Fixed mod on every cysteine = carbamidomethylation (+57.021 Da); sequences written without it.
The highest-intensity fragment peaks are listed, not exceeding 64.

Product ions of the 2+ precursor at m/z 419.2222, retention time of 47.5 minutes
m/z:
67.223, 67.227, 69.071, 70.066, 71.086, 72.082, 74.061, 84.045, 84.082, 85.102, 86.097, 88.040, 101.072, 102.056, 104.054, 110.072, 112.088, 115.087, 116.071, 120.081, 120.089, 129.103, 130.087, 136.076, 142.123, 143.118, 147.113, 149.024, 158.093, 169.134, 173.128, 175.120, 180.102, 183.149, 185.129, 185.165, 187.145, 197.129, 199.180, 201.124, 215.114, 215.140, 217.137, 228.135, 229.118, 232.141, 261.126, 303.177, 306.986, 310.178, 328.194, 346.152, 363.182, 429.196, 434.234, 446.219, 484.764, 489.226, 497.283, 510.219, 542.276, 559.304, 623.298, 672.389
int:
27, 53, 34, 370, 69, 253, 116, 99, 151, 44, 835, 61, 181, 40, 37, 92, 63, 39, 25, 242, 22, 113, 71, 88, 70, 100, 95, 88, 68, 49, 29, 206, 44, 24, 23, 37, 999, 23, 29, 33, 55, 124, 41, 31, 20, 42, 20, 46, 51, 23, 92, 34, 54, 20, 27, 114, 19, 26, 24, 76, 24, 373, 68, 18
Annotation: y1 +R at 175.120, y2 +G at 232.141, y3 +M at 363.182, y4 +M[+15.9949] at 510.219, y5 +L at 623.298, b2 +TI at 215.140, y1-NH3 at 158.093, y2-NH3 at 215.114, y3-NH3 at 346.152, y4-CH4SO at 446.219, y5-CH4SO at 559.304, y6-CH4SO at 672.389, b2-H2O at 197.129, a1 at 74.061, a2 at 187.145, int(LM[+15.9949]) at 261.126, L/I immonium at 86.097, M immonium at 104.054, R-NH3 immonium at 112.088
Possible identities:
  TILM[+15.9949]MGR 99%
PTMs: oxidation on M4
Elemental formula: C34H64N10O10S2
Monoisotopic mass: 836.4248 Da
Precursor error: +6.0 ppm
Share of listed intensity explained: 51%
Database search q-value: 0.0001
Protein: Elongation factor 2 (EEF2, P13639)

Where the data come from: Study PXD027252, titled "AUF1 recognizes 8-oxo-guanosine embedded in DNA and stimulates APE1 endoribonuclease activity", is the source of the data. Sample species: Homo sapiens. Enzyme: trypsin. How were the spectra acquired? On Q Exactive, using HCD.